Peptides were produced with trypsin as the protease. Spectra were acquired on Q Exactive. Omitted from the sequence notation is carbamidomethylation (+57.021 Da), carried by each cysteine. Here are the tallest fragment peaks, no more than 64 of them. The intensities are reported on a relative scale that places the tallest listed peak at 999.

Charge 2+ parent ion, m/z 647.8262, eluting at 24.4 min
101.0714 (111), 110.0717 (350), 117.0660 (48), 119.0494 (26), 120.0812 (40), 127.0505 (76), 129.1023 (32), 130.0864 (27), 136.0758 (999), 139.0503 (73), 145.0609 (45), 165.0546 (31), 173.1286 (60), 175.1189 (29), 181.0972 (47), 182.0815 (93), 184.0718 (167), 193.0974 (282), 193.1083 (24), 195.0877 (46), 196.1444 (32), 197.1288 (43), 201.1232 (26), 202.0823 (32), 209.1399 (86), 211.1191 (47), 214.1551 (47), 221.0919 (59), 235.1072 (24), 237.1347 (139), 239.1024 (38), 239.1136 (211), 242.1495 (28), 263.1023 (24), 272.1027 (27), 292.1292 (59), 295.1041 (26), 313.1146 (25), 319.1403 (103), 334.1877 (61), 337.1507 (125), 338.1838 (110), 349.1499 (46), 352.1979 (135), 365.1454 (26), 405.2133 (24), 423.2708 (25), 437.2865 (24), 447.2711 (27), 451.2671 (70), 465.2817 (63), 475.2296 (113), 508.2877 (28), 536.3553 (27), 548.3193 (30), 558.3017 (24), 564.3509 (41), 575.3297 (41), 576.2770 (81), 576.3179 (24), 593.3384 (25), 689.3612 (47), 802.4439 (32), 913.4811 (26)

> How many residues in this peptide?
Peptide length = 12 residues.

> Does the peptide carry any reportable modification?
No reportable modification.

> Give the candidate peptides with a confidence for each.
- GSGYQIITHVGY (0.99)

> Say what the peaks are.
101.0714 [imm. Q], 110.0717 [imm. H], 117.0660 [a2+], 127.0505 [b2-H2O+], 136.0758 [imm. Y], 145.0609 [b2+], 182.0815 [y1+], 184.0718 [b3-H2O+], 202.0823 [b3+], 209.1399 [internal HV-CO], 211.1191 [internal TH-CO], 214.1551 [internal QI-CO], 221.0919 [y2-H2O+], 237.1347 [internal HV], 239.1024 [y2+], 239.1136 [internal TH], 242.1495 [internal QI], 292.1292 [internal YQ], 334.1877 [internal ITH-H2O], 337.1507 [a4+], 338.1838 [internal THV], 349.1499 [internal GYQ], 352.1979 [internal ITH], 365.1454 [b4+], 405.2133 [internal YQI], 451.2671 [internal ITHV], 465.2817 [internal IITH], 475.2296 [y4+], 576.2770 [y5+], 689.3612 [y6+], 802.4439 [y7+], 913.4811 [y8-NH3+]

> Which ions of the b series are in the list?
b2, b3 and b4.